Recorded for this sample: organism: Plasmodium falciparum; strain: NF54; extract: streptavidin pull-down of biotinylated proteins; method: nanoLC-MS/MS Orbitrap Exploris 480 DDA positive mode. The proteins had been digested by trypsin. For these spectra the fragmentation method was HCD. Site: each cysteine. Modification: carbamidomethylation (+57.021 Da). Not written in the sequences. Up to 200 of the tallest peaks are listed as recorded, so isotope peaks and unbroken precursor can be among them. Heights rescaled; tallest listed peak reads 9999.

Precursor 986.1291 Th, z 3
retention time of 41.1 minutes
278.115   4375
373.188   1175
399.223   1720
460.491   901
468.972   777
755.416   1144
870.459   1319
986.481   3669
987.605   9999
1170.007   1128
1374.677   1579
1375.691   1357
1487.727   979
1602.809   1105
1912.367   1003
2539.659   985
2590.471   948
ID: YNINLMDDFNNDIYQNVDHNPFLK [90%]
Elemental formula: C132H190N34O42S
Calculated mass: 2955.3498 Da
Error: +5.3 ppm
Cleavages seen: 6 of 23
Order not fixed by the main ion series: Y1-N2, I3-N11, D12-I13, Y14-V17, N20-K24
Fragment assignments: b2 278.115, y11 1374.677, y11 M+1 1375.691, y7 870.459, b3-H2O 373.188, y6 755.416, b19++ 1170.007, y13 1602.809